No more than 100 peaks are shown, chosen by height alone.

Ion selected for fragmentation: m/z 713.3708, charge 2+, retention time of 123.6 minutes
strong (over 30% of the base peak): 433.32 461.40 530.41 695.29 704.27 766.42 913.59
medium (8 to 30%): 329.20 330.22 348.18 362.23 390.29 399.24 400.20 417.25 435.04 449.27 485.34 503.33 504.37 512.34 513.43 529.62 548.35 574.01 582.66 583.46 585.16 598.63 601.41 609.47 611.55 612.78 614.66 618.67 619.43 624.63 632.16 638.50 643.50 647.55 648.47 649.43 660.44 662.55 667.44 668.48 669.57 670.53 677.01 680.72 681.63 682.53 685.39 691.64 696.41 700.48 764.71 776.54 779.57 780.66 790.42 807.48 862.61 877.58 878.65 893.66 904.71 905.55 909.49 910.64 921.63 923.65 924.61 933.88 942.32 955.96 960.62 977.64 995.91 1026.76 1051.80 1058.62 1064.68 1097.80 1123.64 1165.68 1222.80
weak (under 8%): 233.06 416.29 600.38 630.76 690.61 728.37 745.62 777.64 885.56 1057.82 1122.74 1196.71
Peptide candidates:
1. [Carbamidomethyl]-GDVALFFGLSGTGK - more likely than not, 75%
Precursor neutral mass: 1424.727 Da
Ion assignments: 329.20: b3, 362.23: y4, 400.20: b4, 449.27: y5, 485.34: a5, 513.43: b5, 601.41: y7-H2O, 619.43: y7, 660.44: b6, 704.27: prec-H2O^2, 766.42: y8, 807.48: b7, 913.59: y9, 977.64: b9, 1026.76: y10, 1064.68: b10, 1097.80: y11, 1196.71: y12, 1222.80: b12

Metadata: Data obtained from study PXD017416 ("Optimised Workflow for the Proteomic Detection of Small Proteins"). Species sampled: Bacillus subtilis subsp. subtilis str. 168. Recorded for this sample: strain: 168 trp+; material: cells; extract: trypsin digest; method: LTQ Orbitrap Elite, CID. Enzyme used for proteolysis: trypsin. Precursor fragmentation: CID. Fragment m/z values are accurate only to about 0.5.